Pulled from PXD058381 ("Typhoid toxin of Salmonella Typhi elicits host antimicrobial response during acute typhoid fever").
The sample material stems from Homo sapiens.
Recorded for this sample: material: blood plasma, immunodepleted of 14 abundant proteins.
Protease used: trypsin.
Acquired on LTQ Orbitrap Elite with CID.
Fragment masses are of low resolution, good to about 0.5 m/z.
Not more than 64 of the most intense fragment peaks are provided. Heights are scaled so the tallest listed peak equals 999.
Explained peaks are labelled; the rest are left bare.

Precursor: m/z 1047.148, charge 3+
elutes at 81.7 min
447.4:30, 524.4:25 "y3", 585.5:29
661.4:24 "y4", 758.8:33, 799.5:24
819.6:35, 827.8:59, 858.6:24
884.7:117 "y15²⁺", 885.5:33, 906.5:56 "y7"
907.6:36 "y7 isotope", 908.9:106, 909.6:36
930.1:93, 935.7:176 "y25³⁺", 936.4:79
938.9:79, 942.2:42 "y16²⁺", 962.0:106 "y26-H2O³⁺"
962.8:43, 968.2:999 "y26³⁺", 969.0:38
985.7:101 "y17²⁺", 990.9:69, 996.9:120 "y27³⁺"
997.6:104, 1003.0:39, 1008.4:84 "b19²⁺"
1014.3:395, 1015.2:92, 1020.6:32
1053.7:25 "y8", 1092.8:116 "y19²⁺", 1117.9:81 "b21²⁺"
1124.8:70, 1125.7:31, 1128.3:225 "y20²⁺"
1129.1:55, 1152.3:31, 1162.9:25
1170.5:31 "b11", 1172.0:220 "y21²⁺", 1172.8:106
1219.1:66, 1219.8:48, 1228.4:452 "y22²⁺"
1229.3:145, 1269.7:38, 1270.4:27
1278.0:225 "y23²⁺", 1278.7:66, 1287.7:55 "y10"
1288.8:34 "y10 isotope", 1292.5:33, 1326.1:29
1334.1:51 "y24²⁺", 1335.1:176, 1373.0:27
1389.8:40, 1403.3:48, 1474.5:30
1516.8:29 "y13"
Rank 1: C[Trioxidation]SPHLVLSALTSDNHGATYAFSGTHYWR, 85%
Modified residues: trioxidation on C1
Chemical formula: C138H199N39O44S
Theoretical neutral mass: 3138.4254 Da
Matched intensity: 57%
Backbone bonds with an ion: 19 of 27
From protein: Hemopexin (HPX, P02790)
Position in protein: 257-284
Taxon: Homo sapiens
Precursor neutral mass: 3138.422 Da
Residues whose order the peaks leave open: L10-T11, N14-H15, G16-T18, S22-T24, Y26-R28